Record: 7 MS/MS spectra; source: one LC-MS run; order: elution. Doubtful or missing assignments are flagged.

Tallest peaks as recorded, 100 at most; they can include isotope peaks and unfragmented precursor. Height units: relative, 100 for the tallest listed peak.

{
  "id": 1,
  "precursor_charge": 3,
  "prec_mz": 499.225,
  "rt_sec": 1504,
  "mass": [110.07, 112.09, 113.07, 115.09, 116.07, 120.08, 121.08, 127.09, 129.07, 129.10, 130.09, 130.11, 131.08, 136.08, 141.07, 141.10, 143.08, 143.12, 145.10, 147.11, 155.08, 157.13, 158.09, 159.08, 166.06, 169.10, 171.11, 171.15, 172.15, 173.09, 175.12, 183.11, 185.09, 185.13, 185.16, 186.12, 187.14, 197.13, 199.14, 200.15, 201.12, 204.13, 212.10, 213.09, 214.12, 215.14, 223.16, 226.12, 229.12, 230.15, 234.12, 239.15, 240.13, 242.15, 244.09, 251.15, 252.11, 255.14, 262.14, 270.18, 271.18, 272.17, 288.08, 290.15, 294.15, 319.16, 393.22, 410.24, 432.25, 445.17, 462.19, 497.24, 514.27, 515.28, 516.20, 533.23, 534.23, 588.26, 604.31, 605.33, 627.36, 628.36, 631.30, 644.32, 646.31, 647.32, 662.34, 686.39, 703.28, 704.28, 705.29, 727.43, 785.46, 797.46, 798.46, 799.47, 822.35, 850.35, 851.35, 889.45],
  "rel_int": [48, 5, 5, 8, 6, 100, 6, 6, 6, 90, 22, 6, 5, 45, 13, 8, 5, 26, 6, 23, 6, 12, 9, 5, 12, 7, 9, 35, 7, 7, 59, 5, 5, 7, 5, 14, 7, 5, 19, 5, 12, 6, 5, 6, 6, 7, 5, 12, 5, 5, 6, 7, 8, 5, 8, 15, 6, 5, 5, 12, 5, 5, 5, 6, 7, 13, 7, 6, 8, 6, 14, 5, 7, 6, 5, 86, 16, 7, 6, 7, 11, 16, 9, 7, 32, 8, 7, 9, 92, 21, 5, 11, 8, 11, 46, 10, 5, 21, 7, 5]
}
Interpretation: VRDGC(cam)DFIAD(cam)DR [fair, 75%]
Labelled peaks: immonium R-NH3 112.09 | b2-NH3++ 120.08 | y1-NH3 158.09 | y1 175.12 | b2-NH3 239.15 | y2 290.15 | y3-NH3 445.17 | y3 462.19 | y4-NH3 516.20 | y4 533.23 | y4 iso1 534.23 | b5 588.26 | y5 646.31 | y5 iso1 647.32 | b6 703.28 | b6 iso1 704.28 | b6 iso2 705.29 | a7 822.35 | b7 850.35 | b7 iso1 851.35

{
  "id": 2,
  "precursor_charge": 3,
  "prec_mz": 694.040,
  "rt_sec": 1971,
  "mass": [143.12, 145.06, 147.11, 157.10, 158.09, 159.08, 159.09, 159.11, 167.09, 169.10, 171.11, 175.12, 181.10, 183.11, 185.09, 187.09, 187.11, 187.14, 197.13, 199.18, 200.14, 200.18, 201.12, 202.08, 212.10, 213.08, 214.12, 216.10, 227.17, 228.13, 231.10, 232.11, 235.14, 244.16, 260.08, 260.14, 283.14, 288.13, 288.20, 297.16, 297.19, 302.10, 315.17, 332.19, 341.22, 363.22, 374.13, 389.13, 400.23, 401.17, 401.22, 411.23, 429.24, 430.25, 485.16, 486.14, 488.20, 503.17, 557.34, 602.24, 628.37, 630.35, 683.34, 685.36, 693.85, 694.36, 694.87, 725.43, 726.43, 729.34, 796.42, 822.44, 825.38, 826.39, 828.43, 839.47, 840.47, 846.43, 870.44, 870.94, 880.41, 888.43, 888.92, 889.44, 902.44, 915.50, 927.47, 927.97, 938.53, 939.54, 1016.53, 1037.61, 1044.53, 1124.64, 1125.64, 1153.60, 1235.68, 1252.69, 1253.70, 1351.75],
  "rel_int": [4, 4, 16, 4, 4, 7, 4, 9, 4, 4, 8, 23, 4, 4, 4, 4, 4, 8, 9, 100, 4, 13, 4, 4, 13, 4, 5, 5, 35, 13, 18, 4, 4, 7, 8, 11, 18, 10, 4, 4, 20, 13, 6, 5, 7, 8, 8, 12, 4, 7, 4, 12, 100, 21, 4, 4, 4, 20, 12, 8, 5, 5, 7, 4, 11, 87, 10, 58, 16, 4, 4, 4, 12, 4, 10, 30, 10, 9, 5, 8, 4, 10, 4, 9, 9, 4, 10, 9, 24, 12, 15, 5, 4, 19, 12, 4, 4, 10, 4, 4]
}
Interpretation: IINSD(cam)EVQSVVNPAKPGQK [speculative, 35%]; or IINSDE(cam)VQSVVNPAKPGQK [speculative, 35%]
Too few site-determining ions to place the modification firmly.
Labelled peaks for the first candidate: y1 147.11 | internal-SV-CO 159.11 | internal-PA 169.10 | internal-SV 187.11 | a2 199.18 | internal-AK 200.14 | a2 iso1 200.18 | internal-NS 202.08 | internal-NP 212.10 | internal-VN 214.12 | internal-QS 216.10 | b2 227.17 | internal-IN 228.13 | internal-SD(cam) 260.08 | internal-NPA 283.14 | internal-PAK 297.19 | internal-D(cam)E 302.10 | y3-NH3 315.17 | y3 332.19 | b3 341.22 | y7++ 363.22 | internal-NSD(cam) 374.13 | internal-SD(cam)E 389.13 | internal-D(cam)EV 401.17 | y4-H2O 411.23 | y4 429.24 | y4 iso1 430.25 | internal-SD(cam)EV 488.20 | internal-NSD(cam)E 503.17 | y5 557.34 | y6 628.37 | y7 725.43 | y7 iso1 726.43 | b6 729.34 | y8-NH3 822.44 | y8 839.47 | y16++ 870.44 | y16++ iso1 870.94 | y17++ 927.47 | y17++ iso1 927.97 | y9 938.53 | y9 iso1 939.54 | y10 1037.61 | y11 1124.64 | y11 iso1 1125.64 | y12-NH3 1235.68 | y12 1252.69 | y12 iso1 1253.70 | y13 1351.75

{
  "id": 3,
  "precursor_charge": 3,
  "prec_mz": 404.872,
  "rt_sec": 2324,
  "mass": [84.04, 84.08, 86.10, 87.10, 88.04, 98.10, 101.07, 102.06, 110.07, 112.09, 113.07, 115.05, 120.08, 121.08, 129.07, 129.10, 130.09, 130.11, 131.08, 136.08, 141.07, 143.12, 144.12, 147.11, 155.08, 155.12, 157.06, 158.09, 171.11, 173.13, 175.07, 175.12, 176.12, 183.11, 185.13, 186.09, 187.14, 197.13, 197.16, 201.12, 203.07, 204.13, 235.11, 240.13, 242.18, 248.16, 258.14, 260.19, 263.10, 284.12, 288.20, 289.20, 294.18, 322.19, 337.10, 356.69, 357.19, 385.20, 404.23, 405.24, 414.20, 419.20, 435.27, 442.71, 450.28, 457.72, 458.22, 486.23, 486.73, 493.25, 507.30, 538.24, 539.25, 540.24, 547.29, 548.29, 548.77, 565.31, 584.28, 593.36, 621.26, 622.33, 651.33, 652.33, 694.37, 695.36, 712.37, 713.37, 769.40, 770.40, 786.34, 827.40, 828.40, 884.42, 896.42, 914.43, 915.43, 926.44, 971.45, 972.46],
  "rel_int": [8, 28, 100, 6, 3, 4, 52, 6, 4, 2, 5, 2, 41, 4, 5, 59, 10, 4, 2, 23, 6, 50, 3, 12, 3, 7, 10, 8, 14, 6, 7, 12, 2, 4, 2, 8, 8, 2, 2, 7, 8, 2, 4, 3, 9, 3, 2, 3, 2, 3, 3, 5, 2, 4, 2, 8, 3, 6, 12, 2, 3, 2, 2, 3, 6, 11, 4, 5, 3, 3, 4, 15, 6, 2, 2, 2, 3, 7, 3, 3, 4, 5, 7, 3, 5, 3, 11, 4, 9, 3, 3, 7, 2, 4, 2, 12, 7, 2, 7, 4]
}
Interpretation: (cam)-AGLSDFDRFK [fair, 70%]
Labelled peaks: immonium K-NH3 84.08 | immonium L/I 86.10 | immonium L/I iso1 87.10 | immonium D 88.04 | a1 101.07 | immonium R-NH3 112.09 | immonium F 120.08 | immonium F iso1 121.08 | b1 129.07 | y1-H2O 129.10 | y1-NH3 130.09 | y1-H2O iso1 130.11 | internal-GL-CO 143.12 | internal-GL-CO iso1 144.12 | y1 147.11 | a2 158.09 | internal-GL 171.11 | internal-LS-CO 173.13 | internal-SD-CO 175.07 | internal-LS-H2O 183.11 | b2 186.09 | internal-LS 201.12 | internal-SD 203.07 | internal-DF-CO 235.11 | internal-GLS-H2O 240.13 | internal-GLS 258.14 | internal-DF 263.10 | y2 294.18 | y5++ 356.69 | y5++ iso1 357.19 | y6++ 414.20 | y3 450.28 | y7++ 457.72 | y7++ iso1 458.22 | y4-H2O 547.29 | y4 565.31 | y5-H2O 694.37 | y5 712.37 | y5 iso1 713.37 | y6 827.40 | y6 iso1 828.40 | y7-H2O 896.42 | y7 914.43 | y7 iso1 915.43

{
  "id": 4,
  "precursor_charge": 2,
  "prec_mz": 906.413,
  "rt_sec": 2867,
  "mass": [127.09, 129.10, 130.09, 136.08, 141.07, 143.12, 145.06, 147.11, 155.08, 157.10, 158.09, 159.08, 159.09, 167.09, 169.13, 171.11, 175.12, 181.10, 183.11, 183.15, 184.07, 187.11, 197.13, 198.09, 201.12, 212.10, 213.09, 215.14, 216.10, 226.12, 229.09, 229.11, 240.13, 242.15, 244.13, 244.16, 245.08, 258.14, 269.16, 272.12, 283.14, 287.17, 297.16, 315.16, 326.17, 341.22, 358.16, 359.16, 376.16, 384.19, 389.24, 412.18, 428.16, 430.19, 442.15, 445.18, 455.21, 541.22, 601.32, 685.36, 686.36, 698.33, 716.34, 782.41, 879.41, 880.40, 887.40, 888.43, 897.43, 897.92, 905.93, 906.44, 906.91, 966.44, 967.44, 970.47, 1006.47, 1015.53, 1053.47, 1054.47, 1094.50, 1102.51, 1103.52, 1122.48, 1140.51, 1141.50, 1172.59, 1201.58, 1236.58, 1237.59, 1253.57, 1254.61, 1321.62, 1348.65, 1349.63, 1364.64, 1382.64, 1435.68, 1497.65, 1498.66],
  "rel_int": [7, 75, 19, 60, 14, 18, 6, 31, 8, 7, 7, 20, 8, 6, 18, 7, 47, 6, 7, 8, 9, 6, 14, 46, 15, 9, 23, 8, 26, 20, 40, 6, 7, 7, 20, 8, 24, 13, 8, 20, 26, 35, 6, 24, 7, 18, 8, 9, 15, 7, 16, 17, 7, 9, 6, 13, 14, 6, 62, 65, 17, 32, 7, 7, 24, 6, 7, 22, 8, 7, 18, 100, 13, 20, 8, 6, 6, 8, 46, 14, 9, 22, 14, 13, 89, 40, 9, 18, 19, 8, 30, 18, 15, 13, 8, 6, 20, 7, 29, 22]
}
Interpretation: ASGVDELSSSYS(fo)PDLEK [good, 90%]
Labelled peaks: y1-H2O 129.10 | y1-NH3 130.09 | immonium Y 136.08 | b2-H2O 141.07 | internal-SG 145.06 | y1 147.11 | internal-GV 157.10 | b2 159.08 | internal-LS-H2O 183.11 | b3-H2O 198.09 | internal-LS 201.12 | internal-S(fo)P 213.09 | b3 216.10 | internal-SGV-H2O 226.12 | internal-SGV 244.13 | internal-DE 245.08 | y2-H2O 258.14 | internal-GVD 272.12 | a4 287.17 | b4-H2O 297.16 | b4 315.16 | internal-PDL 326.17 | internal-DEL 358.16 | internal-SGVD 359.16 | y3 389.24 | b5-H2O 412.18 | b5 430.19 | internal-PDLE 455.21 | b6-H2O 541.22 | y5 601.32 | y6-H2O 698.33 | y6 716.34 | y7 879.41 | y8 966.44 | y8 iso1 967.44 | y9 1053.47 | y9 iso1 1054.47 | y10-H2O 1122.48 | y10 1140.51 | y10 iso1 1141.50 | y11-NH3 1236.58 | y11 1253.57 | y12-H2O 1364.64 | y12 1382.64 | y13 1497.65

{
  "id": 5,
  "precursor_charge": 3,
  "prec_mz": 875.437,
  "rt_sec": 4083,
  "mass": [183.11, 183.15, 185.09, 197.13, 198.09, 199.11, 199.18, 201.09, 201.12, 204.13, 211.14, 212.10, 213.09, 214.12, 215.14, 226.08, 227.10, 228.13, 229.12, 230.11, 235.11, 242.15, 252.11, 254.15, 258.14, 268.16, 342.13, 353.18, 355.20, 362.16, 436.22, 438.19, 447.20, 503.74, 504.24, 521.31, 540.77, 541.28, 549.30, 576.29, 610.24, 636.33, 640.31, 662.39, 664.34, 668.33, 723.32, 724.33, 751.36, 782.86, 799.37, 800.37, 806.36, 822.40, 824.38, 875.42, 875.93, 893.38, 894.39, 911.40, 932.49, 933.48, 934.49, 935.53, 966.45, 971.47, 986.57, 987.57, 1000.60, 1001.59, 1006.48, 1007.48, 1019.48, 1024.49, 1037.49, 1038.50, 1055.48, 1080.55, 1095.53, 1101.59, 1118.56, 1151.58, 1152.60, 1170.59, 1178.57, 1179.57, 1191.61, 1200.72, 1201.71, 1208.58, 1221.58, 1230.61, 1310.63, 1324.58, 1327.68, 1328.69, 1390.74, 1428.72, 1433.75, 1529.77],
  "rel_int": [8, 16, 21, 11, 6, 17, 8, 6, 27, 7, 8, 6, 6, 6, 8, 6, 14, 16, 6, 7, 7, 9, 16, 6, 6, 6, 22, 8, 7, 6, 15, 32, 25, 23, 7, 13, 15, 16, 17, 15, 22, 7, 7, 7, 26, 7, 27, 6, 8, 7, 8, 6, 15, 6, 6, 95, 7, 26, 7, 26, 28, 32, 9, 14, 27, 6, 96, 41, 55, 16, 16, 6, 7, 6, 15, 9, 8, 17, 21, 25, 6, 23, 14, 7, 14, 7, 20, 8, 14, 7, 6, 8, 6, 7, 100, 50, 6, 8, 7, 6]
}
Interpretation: GH(cam)GDWITSLATTPEDPNLLLSSSR [speculative, 35%]; or (cam)-GHGDWITSLATTPEDPNLLLSSSR [speculative, 35%]
Too few site-determining ions to place the modification firmly.
Labelled peaks for the first candidate: internal-SL-H2O 183.11 | internal-DP-CO 185.09 | internal-IT-H2O 197.13 | internal-TP 199.11 | internal-SL 201.12 | internal-PN 212.10 | internal-DP 213.09 | internal-IT 215.14 | internal-PE 227.10 | internal-NL 228.13 | b2 252.11 | internal-PED 342.13 | b6++ 362.16 | y4 436.22 | b8-H2O++ 447.20 | b9-H2O++ 503.74 | b9-H2O++ iso1 504.24 | y5 549.30 | b5 610.24 | b12-H2O++ 640.31 | y6 662.39 | y12++ 664.34 | b6 723.32 | b7-H2O 806.36 | b7 824.38 | b8-H2O 893.38 | b8-H2O iso1 894.39 | b8 911.40 | y9 986.57 | y9 iso1 987.57 | b9-H2O 1006.48 | b9 1024.49 | b10 1095.53 | y10 1101.59 | b11-H2O 1178.57 | b11-H2O iso1 1179.57 | y11 1230.61 | y12-NH3 1310.63 | y12 1327.68 | y12 iso1 1328.69 | y13 1428.72 | y14 1529.77

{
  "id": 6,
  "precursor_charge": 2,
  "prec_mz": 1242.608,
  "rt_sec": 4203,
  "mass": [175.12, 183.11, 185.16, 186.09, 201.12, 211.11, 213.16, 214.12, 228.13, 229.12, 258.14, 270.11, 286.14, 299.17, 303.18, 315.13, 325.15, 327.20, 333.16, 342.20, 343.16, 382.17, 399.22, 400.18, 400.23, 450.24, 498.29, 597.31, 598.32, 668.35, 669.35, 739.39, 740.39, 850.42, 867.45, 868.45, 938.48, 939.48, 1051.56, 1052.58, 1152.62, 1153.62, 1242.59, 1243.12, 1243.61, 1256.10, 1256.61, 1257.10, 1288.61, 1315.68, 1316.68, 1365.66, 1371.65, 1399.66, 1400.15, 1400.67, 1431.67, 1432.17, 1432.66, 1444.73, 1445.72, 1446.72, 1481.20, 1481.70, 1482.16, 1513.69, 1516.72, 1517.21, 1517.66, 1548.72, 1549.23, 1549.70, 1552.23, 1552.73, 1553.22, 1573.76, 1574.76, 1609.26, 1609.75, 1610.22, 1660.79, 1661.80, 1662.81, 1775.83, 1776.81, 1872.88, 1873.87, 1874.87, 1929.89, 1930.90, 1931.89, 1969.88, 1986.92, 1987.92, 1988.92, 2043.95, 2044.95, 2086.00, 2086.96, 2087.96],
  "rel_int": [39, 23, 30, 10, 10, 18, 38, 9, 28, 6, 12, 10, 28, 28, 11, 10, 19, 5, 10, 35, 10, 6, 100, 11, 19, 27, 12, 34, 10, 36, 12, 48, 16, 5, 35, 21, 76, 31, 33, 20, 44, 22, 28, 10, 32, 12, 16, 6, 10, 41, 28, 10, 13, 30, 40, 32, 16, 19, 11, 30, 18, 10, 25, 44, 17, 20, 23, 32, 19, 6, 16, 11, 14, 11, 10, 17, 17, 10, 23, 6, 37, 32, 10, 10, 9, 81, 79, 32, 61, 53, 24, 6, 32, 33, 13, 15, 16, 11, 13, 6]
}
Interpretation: LVEVNPDSEEYTR(me)AQAAFFQR [speculative, 35%]; or LVEVNPDSE(me)EYTRAQAAFFQR [speculative, 25%]; or LVEVNPDSEE(me)YTRAQAAFFQR [speculative, 25%]
Too few site-determining ions to place the modification firmly.
Labelled peaks for the first candidate: y1 175.12 | a2 185.16 | b2 213.16 | y2 303.18 | internal-EVN-H2O 325.15 | b3 342.20 | internal-EVN 343.16 | y3 450.24 | y4 597.31 | y4 iso1 598.32 | y5 668.35 | y5 iso1 669.35 | y6 739.39 | y6 iso1 740.39 | y7-NH3 850.42 | y7 867.45 | y7 iso1 868.45 | y8 938.48 | y8 iso1 939.48 | y16 1929.89 | y16 iso1 1930.90 | y16 iso2 1931.89 | y17 2043.95 | y17 iso1 2044.95

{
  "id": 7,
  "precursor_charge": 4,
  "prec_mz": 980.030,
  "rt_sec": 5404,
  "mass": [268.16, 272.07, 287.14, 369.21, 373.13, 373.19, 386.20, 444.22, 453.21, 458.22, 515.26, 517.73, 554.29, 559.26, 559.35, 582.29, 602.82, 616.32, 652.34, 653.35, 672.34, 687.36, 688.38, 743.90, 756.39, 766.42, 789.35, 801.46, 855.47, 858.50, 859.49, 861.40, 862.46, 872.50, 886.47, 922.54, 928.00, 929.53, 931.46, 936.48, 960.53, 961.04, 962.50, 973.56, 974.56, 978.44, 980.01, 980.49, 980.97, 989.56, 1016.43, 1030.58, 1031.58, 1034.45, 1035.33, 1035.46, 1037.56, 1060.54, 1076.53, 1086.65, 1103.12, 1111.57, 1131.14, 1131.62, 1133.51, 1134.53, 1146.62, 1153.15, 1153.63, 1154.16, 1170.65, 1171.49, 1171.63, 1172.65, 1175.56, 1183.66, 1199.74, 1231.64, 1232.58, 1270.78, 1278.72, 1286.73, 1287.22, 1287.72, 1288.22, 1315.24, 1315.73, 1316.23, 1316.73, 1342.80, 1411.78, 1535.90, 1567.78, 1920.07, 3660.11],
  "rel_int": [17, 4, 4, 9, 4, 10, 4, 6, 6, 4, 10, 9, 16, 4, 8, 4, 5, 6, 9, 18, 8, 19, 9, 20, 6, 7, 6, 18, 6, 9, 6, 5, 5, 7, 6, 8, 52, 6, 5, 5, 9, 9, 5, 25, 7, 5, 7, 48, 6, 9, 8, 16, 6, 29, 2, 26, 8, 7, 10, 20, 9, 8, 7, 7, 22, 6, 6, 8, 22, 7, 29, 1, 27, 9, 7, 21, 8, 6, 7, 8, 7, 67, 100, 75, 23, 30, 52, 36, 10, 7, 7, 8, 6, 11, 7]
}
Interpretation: VIC(cam)STTAD(cam)EVVLPGLTGQVGVLDGHAALITALETGLLR [speculative, 25%]; or VIC(cam)STTADE(cam)VVLPGLTGQVGVLDGHAALITALETGLLR [speculative, 5%]
Too few site-determining ions to place the modification firmly.
Labelled peaks for the first candidate: internal-LPG 268.16 | internal-TGQ 287.14 | internal-PGLT 369.21 | b3 373.19 | internal-TGQV 386.20 | internal-PGLTGQ 554.29 | y5 559.35 | y19++ 960.53 | y9 973.56 | y9 iso1 974.56 | b9-H2O 1016.43 | b9 1034.45 | b9 iso1 1035.46 | y10 1086.65 | b10 1133.51 | y23++ 1153.15 | y11 1199.74 | b11 1232.58 | y12 1270.78 | y26++ 1286.73 | y26++ iso1 1287.22 | y26++ iso2 1287.72 | y26++ iso3 1288.22 | y15 1535.90 | y19 1920.07

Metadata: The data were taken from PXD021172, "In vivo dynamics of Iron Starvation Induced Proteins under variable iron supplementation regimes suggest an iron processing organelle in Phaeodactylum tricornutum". Source species: Phaeodactylum tricornutum. Recorded for this sample: material: cells. Digested with trypsin. The mass spectrometer was Q Exactive Plus.